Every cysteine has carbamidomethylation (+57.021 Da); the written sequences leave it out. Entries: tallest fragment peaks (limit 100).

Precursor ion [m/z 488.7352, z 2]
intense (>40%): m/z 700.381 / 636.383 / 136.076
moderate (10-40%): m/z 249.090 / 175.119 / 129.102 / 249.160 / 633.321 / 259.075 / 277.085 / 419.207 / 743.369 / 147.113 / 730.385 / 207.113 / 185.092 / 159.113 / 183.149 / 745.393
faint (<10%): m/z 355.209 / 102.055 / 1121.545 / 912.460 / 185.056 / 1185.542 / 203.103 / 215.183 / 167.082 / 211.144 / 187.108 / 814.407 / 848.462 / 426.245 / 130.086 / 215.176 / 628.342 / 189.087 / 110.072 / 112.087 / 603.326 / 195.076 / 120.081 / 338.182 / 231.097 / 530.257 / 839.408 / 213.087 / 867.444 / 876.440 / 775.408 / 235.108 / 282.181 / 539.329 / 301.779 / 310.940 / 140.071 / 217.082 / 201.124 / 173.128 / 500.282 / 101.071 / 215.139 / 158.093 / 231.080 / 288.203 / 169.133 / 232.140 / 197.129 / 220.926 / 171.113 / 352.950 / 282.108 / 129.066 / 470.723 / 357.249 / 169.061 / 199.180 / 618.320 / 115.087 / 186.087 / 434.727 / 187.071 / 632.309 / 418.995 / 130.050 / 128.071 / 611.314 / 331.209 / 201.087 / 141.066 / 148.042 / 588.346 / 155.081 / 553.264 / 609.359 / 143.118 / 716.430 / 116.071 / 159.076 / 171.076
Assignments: 175.119 -> y1 +R, 419.207 -> y3 +PM[Oxidation], 603.326 -> y5 +LA, 700.381 -> y6 +P, 277.085 -> b2 +M[Oxidation]E, 158.093 -> y1-NH3, 355.209 -> y3-CH4SO, 426.245 -> y4-CH4SO, 539.329 -> y5-CH4SO, 636.383 -> y6-CH4SO, 213.087 -> b2-CH4SO, 259.075 -> b2-H2O, 249.090 -> a2, 282.181 -> int PLA, 102.055 -> immonium E, 112.087 -> immonium R-NH3
Putative IDs: {"M[Oxidation]EPLAPM[Oxidation]R": 0.90}
Cleavages seen: 4 of 7
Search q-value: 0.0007
Source protein: Transmembrane protein 181 (TMEM181, Q9P2C4)
Residues the ladder does not order: M1-E2, L4-A5, P6-M7

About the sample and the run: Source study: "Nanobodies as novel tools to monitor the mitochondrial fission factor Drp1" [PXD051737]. The sample under study is from Homo sapiens. Recorded for this sample: strain: HEK293; material: cell lysate pull-down (bound fraction); extract: nanotrap immunoprecipitation. Proteolysis was carried out with trypsin. Spectra were acquired on Q Exactive HF. Multiply charged fragments may be listed at their singly charged m/z, since the data were charge-deconvoluted.